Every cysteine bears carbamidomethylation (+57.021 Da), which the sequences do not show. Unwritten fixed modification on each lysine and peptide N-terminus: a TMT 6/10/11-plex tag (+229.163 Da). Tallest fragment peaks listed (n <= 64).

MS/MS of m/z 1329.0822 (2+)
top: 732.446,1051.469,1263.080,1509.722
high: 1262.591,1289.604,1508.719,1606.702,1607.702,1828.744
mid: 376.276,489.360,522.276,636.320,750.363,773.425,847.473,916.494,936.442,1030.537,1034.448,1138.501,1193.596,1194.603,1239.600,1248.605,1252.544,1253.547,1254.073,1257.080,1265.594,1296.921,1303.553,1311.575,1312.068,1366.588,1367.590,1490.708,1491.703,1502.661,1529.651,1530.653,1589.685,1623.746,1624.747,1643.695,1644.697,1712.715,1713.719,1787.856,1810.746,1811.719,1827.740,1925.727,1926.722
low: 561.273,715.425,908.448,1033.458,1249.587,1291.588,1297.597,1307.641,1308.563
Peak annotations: y_1 +K (376.276) | y_2 +I (489.360) | y_4 +NE (732.446) | y_5 +D (847.473) | y_8 +YNS[Phospho] (1291.588) | y_11 +SNN (1606.702) | b_2 +YE (522.276) | b_3 +N (636.320) | b_4 +N (750.363) | b_5 +W (936.442) | b_6 +D (1051.469) | b_7 +S (1138.501) | b_8 +N (1252.544) | b_9 +N (1366.588) | b_10 +Y (1529.651) | b_11 +N (1643.695) | b_13 +S[Phospho]D (1925.727) | y_4-NH3 (715.425) | y_6-H3PO4 (916.494) | y_7-H3PO4 (1030.537) | y_8-H3PO4 (1193.596) | y_9-H3PO4 (1307.641) | y_11-H3PO4 (1508.719) | y_12-H3PO4 (1623.746) | b_6-H2O (1033.458) | b_6-NH3 (1034.448) | b_12-H3PO4 (1712.715) | b_13-H3PO4 (1827.740) | a_5 (908.448) | y_8-H3PO4 13C (1194.603) | b_8 13C (1253.547) | b_9 13C (1367.590) | y_11-H3PO4 13C (1509.722) | b_10 13C (1530.653) | y_11 13C (1607.702) | y_12-H3PO4 13C (1624.747) | b_11 13C (1644.697) | b_12-H3PO4 13C (1713.719) | b_13 13C (1926.722)
ID: YENNWDSNNYNS[Phospho]DNEIK 99%
Mods: phosphorylation on S12 | Chemical formula: C105[13C]8H164N27[15N]2O43P | Mass error: +0.5 ppm | Intensity explained: 62% | Cleavages seen: 14 of 16 | Measured neutral mass: 2656.150 Da | Order not shown by the fragments: Y1-E2, N14-E15

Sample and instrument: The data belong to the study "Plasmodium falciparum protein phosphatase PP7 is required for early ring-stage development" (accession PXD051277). The specimen is from Plasmodium falciparum 3D7. Conditions of this sample: strain: 3D7 DiCre PP7-HA:loxP; material: schizonts (saponin-lysed parasite pellet); medium: RPMI 1640 with Albumax II in human erythrocytes; extract: SMOAC phosphopeptide enrichment, basic reversed-phase fractionation; tmt channels: vehicle (DMSO) vs rapamycin-induced PP7 disruption, 5 each; fraction: fraction 4. Proteins were subjected to digestion with trypsin. How were the spectra acquired? On Orbitrap Eclipse, using CID.